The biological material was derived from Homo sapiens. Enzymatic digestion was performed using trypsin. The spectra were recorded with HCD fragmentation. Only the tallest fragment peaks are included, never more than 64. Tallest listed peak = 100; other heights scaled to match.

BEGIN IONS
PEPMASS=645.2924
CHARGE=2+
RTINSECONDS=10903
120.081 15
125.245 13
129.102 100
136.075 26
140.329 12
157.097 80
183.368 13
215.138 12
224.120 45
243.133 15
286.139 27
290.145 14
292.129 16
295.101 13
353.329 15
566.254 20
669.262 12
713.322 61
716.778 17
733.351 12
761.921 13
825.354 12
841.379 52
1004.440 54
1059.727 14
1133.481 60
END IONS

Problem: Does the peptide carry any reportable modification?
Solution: Reportable modification: yes; carbamylation on the N-terminus.

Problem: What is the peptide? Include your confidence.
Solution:
* [+43.0058]-IEYQFFEDR | 0.99

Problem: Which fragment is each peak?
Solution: 290.145 = y2, 566.254 = y4, 713.322 = y5, 841.379 = y6, 1004.440 = y7, 1133.481 = y8, 157.097 = b1, 286.139 = b2, 129.102 = a1, 292.129 = YQ internal, 120.081 = imm(F), 136.075 = imm(Y)

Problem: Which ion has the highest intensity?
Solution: The ion observed at m/z 129.102 is a1. It represents the first residue (I), charge 1+, minus CO.

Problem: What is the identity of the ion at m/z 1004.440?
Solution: Peak m/z 1004.440 -> y7: the last 7 residues (YQFFEDR), charge 1+.

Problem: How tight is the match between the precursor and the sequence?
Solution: That is an error of -1.7 ppm, since the calculated m/z is 645.2935.